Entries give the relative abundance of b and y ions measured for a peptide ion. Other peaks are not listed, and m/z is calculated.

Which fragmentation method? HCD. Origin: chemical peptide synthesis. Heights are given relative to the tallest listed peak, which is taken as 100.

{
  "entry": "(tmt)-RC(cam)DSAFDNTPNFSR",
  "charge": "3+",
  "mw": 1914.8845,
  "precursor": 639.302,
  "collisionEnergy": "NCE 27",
  "mz": [175.119,262.151,273.655,310.661,331.168,361.185,374.684,409.219,410.203,483.737,523.262,541.250,598.272,620.315,628.289,648.796,721.363,754.344,819.398,827.878,835.406,871.394,950.433,1097.501,1255.570],
  "relInt": [8,2,2,12,100,3,8,2,9,11,3,89,17,28,2,20,4,4,1,1,14,2,3,1,5],
  "ann": ["y1","y2","b2(2+)","y5(2+)","b3(2+)","y6(2+)","b4(2+)","y3","b5(2+)","b6(2+)","y4","b7(2+)","b8(2+)","y5","y11(2+)","b9(2+)","y6","b11(2+)","b5","b12(2+)","y7","b13(2+)","y8","y9","y11"]
}

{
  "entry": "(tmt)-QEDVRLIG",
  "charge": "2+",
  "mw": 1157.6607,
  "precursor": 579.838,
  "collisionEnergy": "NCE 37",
  "mz": [189.123,302.207,358.229,429.238,458.309,485.780,487.271,542.322,557.377,602.298,672.404,701.367,801.446],
  "relInt": [5,1,10,30,3,8,10,7,100,92,4,6,4],
  "ann": ["y2","y3","b1","b5(2+)","y4","b6(2+)","b2","b7(2+)","y5","b3","y6","b4","y7"]
}

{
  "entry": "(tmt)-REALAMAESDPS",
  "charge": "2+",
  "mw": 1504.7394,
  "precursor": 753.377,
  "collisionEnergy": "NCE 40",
  "mz": [203.103,318.130,386.271,451.260,486.779,515.314,551.300,586.351,594.816,652.329,699.435,770.472,901.513,972.550,1101.592,1188.624,1303.651],
  "relInt": [100,5,5,31,26,4,28,3,7,31,8,19,12,6,6,2,13],
  "ann": ["y2","y3","b1","b6(2+)","b7(2+)","b2","b8(2+)","b3","b9(2+)","b10(2+)","b4","b5","b6","b7","b8","b9","b10"]
}

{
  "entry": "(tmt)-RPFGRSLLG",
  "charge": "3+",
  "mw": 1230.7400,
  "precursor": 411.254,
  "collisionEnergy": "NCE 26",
  "mz": [189.123,193.639,423.745,522.319,602.362,749.430,846.483],
  "relInt": [58,100,42,17,33,33,83],
  "ann": ["y2","b1(2+)","y8(2+)","b7(2+)","y6","y7","y8"]
}

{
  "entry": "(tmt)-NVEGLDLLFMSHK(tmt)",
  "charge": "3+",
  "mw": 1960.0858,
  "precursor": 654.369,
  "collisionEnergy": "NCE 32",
  "mz": [257.171,300.687,344.213,366.207,376.276,439.741,443.282,496.283,513.335,552.826,572.324,600.367,610.339,629.346,695.392,731.407,742.430,759.913,793.416,857.457,878.476,970.541,991.560,1083.625,1104.644,1230.693,1361.734,1448.766],
  "relInt": [30,28,3,24,45,37,6,12,50,13,14,79,2,15,3,56,9,2,3,100,52,72,9,51,1,15,5,4],
  "ann": ["y2(2+)","y3(2+)","b1","y4(2+)","y1","y5(2+)","b2","y6(2+)","y2","y7(2+)","b3","y3","y8(2+)","b4","y10(2+)","y4","b5","y11(2+)","b12(2+)","b6","y5","b7","y6","b8","y7","b9","b10","b11"]
}

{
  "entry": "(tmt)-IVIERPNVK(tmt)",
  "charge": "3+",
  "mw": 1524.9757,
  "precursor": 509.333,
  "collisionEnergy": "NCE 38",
  "mz": [343.254,343.724,376.276,420.779,421.774,442.323,475.344,486.295,526.327,542.837,555.407,575.861,589.387,592.372,684.449,686.440],
  "relInt": [20,10,28,22,13,26,15,2,4,8,21,2,10,31,49,100],
  "ann": ["b1","y4(2+)","y1","b5(2+)","y5(2+)","b2","y2","y6(2+)","b7(2+)","y7(2+)","b3","b8(2+)","y3","y8(2+)","b4","y4"]
}

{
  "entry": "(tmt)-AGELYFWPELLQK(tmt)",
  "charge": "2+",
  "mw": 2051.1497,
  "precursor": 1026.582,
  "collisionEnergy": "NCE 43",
  "mz": [301.207,358.229,376.276,487.271,504.334,600.355,617.418,730.502,763.419,859.545,910.487,956.598,1096.567,1142.677,1289.745,1322.662],
  "relInt": [19,18,33,100,26,70,18,12,73,3,41,30,7,6,2,2],
  "ann": ["b1","b2","y1","b3","y2","b4","y3","y4","b5","y5","b6","y6","b7","y7","y8","b9"]
}

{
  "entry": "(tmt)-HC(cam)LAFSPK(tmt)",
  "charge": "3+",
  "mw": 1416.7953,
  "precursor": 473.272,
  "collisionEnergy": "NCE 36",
  "mz": [184.118,237.168,264.134,280.684,320.676,356.194,367.229,376.276,473.328,527.260,560.361,640.344,707.429,711.381,778.466,858.449],
  "relInt": [1,23,33,2,23,12,22,37,100,36,17,15,11,22,3,2],
  "ann": ["b1(2+)","y2(2+)","b2(2+)","y3(2+)","b3(2+)","b4(2+)","b1","y1","y2","b2","y3","b3","y4","b4","y5","b5"]
}

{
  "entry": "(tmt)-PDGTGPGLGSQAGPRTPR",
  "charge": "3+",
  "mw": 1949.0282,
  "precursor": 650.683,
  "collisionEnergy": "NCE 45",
  "mz": [175.119,272.172,313.690,373.219,441.749,442.250,499.271,513.776,600.319,626.373,647.355,657.341,675.865,726.389,754.393,754.900,789.415,811.415,812.414,888.466,924.499,981.520,1026.544,1196.611],
  "relInt": [85,36,2,13,3,77,18,3,25,6,13,100,9,6,9,28,3,84,27,6,10,7,7,3],
  "ann": ["y1","y2","y5(2+)","y3","y8(2+)","b2","b3","y10(2+)","b4","y5","y13(2+)","b5","y14(2+)","y15(2+)","b6","y16(2+)","b15(2+)","b7","y17(2+)","b17(2+)","b8","b9","y10","b11"]
}

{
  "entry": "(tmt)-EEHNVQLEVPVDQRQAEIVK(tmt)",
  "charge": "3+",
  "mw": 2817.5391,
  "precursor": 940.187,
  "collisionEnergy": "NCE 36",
  "mz": [359.213,370.182,376.276,419.716,475.344,483.746,488.255,540.288,588.428,600.867,604.809,625.314,717.471,739.357,756.441,788.508,805.975,838.426,916.567,927.038,966.484,991.068,1040.602,1079.568,1097.623,1200.726,1208.611,1222.143,1230.674,1307.679,1511.874,1618.827],
  "relInt": [12,8,38,4,12,17,21,4,8,100,12,12,4,25,17,8,12,17,8,8,17,8,8,8,8,12,25,4,4,17,8,8],
  "ann": ["b1","b4(2+)","y1","b5(2+)","y2","b6(2+)","b2","b7(2+)","y3","y8(2+)","b8(2+)","b3","y4","b4","y11(2+)","y5","y12(2+)","b5","y6","y14(2+)","b6","y15(2+)","y16(2+)","b7","y17(2+)","y8","b8","b19(2+)","y19(2+)","b9","y11","b12"]
}

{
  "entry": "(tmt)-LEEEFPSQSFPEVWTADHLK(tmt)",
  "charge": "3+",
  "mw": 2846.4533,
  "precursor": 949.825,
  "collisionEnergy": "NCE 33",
  "mz": [313.713,343.254,371.226,376.276,406.745,457.269,472.297,489.360,550.309,599.843,601.339,626.419,712.890,730.382,741.446,786.425,812.483,829.941,877.450,913.530,974.503,986.012,1061.535,1099.610,1189.594,1198.678,1276.626,1327.721,1423.694,1424.774,1571.842,1649.790,1658.874],
  "relInt": [15,6,4,40,6,15,8,27,23,13,8,42,56,37,21,8,27,3,100,35,3,5,10,31,9,6,14,4,17,33,1,3,1],
  "ann": ["y3(2+)","b1","y4(2+)","y1","y5(2+)","y6(2+)","b2","y2","y7(2+)","y8(2+)","b3","y3","y10(2+)","b4","y4","y11(2+)","y5","y12(2+)","b5","y6","b6","y15(2+)","b7","y7","b8","y8","b9","y9","b10","y10","y11","b12","y12"]
}

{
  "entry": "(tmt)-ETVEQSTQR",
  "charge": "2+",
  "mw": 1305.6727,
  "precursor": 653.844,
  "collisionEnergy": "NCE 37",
  "mz": [175.119,303.178,359.213,460.260,491.257,559.329,619.316,688.371,748.358,816.430,847.427,903.462,948.474,1004.510],
  "relInt": [74,11,46,48,12,64,44,100,23,63,28,41,84,20],
  "ann": ["y1","y2","b1","b2","y4","b3","y5","b4","y6","b5","y7","b6","y8","b7"]
}

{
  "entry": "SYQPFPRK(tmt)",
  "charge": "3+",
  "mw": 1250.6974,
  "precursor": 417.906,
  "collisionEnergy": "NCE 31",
  "mz": [251.103,315.218,376.276,379.161,388.753,437.279,501.308,582.840,629.430],
  "relInt": [6,9,20,1,5,100,44,4,1],
  "ann": ["b2","y3(2+)","y1","b3","y4(2+)","y5(2+)","y6(2+)","y7(2+)","y3"]
}

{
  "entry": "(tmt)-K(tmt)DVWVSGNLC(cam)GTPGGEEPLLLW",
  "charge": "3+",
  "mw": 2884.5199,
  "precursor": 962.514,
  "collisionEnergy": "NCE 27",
  "mz": [205.097,318.181,431.265,641.402,672.887,729.429,809.445,837.956,888.479,956.509,994.027,1058.548,1110.583,1123.070,1228.138,1284.680,1341.222],
  "relInt": [11,16,3,9,5,13,12,7,100,6,6,18,4,58,21,16,5],
  "ann": ["y1","y2","y3","y5","b8(2+)","b9(2+)","b10(2+)","b11(2+)","b12(2+)","y8","b15(2+)","b16(2+)","y10","b17(2+)","b19(2+)","b20(2+)","b21(2+)"]
}